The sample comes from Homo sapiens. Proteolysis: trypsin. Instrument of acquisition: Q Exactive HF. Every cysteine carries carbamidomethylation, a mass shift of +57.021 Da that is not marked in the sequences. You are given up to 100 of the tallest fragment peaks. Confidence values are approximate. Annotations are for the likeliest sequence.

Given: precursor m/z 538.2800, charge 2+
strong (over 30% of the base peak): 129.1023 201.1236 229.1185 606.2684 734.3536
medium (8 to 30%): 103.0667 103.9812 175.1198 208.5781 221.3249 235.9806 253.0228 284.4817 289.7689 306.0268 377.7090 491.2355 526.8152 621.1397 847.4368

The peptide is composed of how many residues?
It contains 9 residues.

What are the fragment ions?
y1 = 175.1198; y4 = 491.2355; y5 = 606.2684; y6 = 734.3536; y7 = 847.4368; b2 = 229.1185; a2 = 201.1236

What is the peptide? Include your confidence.
EVLKDMGQR 0.98